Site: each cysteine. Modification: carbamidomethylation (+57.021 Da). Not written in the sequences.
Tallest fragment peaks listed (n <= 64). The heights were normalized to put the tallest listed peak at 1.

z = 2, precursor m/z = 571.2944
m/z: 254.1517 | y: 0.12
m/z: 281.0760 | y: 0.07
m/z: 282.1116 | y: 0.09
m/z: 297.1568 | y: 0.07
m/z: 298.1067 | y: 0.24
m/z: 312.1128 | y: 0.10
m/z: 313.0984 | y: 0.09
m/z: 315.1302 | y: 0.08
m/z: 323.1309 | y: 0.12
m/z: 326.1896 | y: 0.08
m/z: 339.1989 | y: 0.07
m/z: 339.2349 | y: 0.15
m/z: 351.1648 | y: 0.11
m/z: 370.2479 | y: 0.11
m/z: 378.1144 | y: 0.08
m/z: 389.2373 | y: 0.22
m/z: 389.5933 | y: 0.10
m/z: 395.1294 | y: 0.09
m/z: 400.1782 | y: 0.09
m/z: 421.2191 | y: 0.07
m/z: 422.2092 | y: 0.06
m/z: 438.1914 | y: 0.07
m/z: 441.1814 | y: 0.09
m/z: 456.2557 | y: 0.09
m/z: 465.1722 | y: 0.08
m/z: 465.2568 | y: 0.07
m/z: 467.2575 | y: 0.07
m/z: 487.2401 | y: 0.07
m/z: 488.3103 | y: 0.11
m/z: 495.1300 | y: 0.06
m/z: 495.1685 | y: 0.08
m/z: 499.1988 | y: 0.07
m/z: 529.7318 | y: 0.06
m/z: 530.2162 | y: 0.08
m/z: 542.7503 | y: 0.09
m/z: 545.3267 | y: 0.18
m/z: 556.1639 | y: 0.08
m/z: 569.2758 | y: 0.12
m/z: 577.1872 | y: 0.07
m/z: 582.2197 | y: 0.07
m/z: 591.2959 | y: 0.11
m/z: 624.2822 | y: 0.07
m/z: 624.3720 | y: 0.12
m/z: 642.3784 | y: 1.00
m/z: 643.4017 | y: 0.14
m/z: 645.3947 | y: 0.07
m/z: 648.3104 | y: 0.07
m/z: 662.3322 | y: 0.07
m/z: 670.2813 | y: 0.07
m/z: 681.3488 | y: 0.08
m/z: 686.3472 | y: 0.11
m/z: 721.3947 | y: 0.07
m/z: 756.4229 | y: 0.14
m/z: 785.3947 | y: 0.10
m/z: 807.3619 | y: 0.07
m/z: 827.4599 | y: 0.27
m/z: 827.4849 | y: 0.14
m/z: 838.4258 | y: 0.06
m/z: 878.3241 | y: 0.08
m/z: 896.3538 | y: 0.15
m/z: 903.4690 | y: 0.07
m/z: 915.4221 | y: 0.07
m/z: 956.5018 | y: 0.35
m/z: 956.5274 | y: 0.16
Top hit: GQEANPGVLEK - 99%
Modified residues: none
Calculated monoisotopic mass: 1140.5775 Da
Mass error: -2.8 ppm
Observed mass: 1140.574 Da
Order not shown by the fragments: G1-Q2, L9-K11
Annotated peaks:
m/z: 254.1517 | y: 0.12 | label: int(PGV)
m/z: 281.0760 | y: 0.07 | label: ?
m/z: 282.1116 | y: 0.09 | label: ?
m/z: 297.1568 | y: 0.07 | label: ?
m/z: 298.1067 | y: 0.24 | label: b3-NH3
m/z: 312.1128 | y: 0.10 | label: ?
m/z: 313.0984 | y: 0.09 | label: ?
m/z: 315.1302 | y: 0.08 | label: b3
m/z: 323.1309 | y: 0.12 | label: ?
m/z: 326.1896 | y: 0.08 | label: ?
m/z: 339.1989 | y: 0.07 | label: ?
m/z: 339.2349 | y: 0.15 | label: ?
m/z: 351.1648 | y: 0.11 | label: ?
m/z: 370.2479 | y: 0.11 | label: ?
m/z: 378.1144 | y: 0.08 | label: ?
m/z: 389.2373 | y: 0.22 | label: y3
m/z: 389.5933 | y: 0.10 | label: ?
m/z: 395.1294 | y: 0.09 | label: ?
m/z: 400.1782 | y: 0.09 | label: ?
m/z: 421.2191 | y: 0.07 | label: ?
m/z: 422.2092 | y: 0.06 | label: ?
m/z: 438.1914 | y: 0.07 | label: ?
m/z: 441.1814 | y: 0.09 | label: ?
m/z: 456.2557 | y: 0.09 | label: ?
m/z: 465.1722 | y: 0.08 | label: ?
m/z: 465.2568 | y: 0.07 | label: ?
m/z: 467.2575 | y: 0.07 | label: ?
m/z: 487.2401 | y: 0.07 | label: ?
m/z: 488.3103 | y: 0.11 | label: y4
m/z: 495.1300 | y: 0.06 | label: ?
m/z: 495.1685 | y: 0.08 | label: ?
m/z: 499.1988 | y: 0.07 | label: ?
m/z: 529.7318 | y: 0.06 | label: ?
m/z: 530.2162 | y: 0.08 | label: ?
m/z: 542.7503 | y: 0.09 | label: ?
m/z: 545.3267 | y: 0.18 | label: y5
m/z: 556.1639 | y: 0.08 | label: ?
m/z: 569.2758 | y: 0.12 | label: ?
m/z: 577.1872 | y: 0.07 | label: ?
m/z: 582.2197 | y: 0.07 | label: ?
m/z: 591.2959 | y: 0.11 | label: ?
m/z: 624.2822 | y: 0.07 | label: ?
m/z: 624.3720 | y: 0.12 | label: y6-H2O
m/z: 642.3784 | y: 1.00 | label: y6
m/z: 643.4017 | y: 0.14 | label: ?
m/z: 645.3947 | y: 0.07 | label: ?
m/z: 648.3104 | y: 0.07 | label: ?
m/z: 662.3322 | y: 0.07 | label: ?
m/z: 670.2813 | y: 0.07 | label: ?
m/z: 681.3488 | y: 0.08 | label: ?
m/z: 686.3472 | y: 0.11 | label: ?
m/z: 721.3947 | y: 0.07 | label: ?
m/z: 756.4229 | y: 0.14 | label: y7
m/z: 785.3947 | y: 0.10 | label: ?
m/z: 807.3619 | y: 0.07 | label: ?
m/z: 827.4599 | y: 0.27 | label: y8
m/z: 827.4849 | y: 0.14 | label: ?
m/z: 838.4258 | y: 0.06 | label: ?
m/z: 878.3241 | y: 0.08 | label: ?
m/z: 896.3538 | y: 0.15 | label: ?
m/z: 903.4690 | y: 0.07 | label: ?
m/z: 915.4221 | y: 0.07 | label: ?
m/z: 956.5018 | y: 0.35 | label: y9
m/z: 956.5274 | y: 0.16 | label: ?

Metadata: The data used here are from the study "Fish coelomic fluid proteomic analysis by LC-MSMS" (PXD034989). Proteolysis: trypsin. Instrument: timsTOF Pro.